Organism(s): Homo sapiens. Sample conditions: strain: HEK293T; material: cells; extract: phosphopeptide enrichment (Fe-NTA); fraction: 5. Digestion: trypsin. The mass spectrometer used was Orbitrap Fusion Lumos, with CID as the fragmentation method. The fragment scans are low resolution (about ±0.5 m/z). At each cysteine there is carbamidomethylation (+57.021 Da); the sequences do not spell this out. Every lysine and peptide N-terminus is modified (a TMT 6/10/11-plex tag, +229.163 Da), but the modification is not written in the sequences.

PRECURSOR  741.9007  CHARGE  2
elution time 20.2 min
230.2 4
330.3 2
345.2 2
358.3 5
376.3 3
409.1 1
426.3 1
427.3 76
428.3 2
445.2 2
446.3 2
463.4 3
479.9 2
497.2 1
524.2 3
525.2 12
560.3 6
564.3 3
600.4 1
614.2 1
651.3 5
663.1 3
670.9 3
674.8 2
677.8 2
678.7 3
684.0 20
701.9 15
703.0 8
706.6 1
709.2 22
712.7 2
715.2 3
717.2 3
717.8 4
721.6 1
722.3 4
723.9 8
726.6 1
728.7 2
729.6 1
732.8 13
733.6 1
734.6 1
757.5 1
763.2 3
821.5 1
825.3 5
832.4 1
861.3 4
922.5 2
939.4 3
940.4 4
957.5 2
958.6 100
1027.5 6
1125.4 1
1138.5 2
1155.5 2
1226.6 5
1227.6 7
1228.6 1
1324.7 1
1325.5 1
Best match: QS(ph)PPISTSK (0.99)
Elemental formula: C56[13C]8H110N13[15N]2O22P
Calculated monoisotopic mass: 1481.7897 Da
Explained intensity: 57%
Bonds covered: 5 of 8
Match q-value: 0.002
Protein's organism: Homo sapiens
Precursor neutral mass: 1481.787 Da
Labelled peaks:
376.3 y1
427.3 b2-H3PO4
428.3 b2-H3PO4 isotope
446.3 y2-NH3
463.4 y2
479.9 y7++
524.2 b3-H3PO4
525.2 b2
564.3 y3
651.3 y4
732.8 parent-H2O++
821.5 b6-H3PO4
832.4 b5
922.5 b7-H3PO4
958.6 y7
1027.5 y8-H3PO4